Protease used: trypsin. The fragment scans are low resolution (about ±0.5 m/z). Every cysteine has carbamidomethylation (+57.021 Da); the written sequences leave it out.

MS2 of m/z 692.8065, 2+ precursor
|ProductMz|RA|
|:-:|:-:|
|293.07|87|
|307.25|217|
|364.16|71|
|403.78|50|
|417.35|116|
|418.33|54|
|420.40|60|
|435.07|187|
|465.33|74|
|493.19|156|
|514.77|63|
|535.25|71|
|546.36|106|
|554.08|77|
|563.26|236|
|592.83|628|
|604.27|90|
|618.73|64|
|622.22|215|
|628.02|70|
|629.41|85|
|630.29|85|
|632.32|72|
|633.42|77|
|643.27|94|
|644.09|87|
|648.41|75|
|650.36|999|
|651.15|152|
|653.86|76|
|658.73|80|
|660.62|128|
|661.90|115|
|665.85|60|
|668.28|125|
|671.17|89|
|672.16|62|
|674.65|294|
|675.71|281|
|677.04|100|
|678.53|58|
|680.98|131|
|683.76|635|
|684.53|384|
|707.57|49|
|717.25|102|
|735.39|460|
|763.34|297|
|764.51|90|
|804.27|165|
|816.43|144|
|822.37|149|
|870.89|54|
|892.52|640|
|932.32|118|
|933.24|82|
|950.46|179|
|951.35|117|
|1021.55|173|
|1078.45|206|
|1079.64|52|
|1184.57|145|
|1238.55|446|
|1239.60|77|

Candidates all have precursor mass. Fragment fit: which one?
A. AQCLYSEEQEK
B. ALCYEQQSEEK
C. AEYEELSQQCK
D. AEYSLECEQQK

C, i.e. AEYEELSQQCK.

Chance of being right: 0.99
Labelled peaks:
- 650.36: y5
- 892.52: y7
- 683.76: precursor-H2O++
- 592.83: y9++
- 735.39: b6
- 1238.55: b10
- 763.34: y6
- 563.26: y4
- 307.25: y2
- 622.22: b5
- 1078.45: b9
- 950.46: b8
- 1021.55: y8
- 493.19: b4
- 822.37: b7
- 1184.57: y9
- 951.35: b8 iso1
- 546.36: y4-NH3
- 764.51: y6 iso1
- 604.27: b5-H2O
- 633.42: y5-NH3
- 1239.60: b10 iso1
- 648.41: y10-H2O++
- 465.33: a4
- 632.32: y5-H2O
- 364.16: b3
- 1079.64: b9 iso1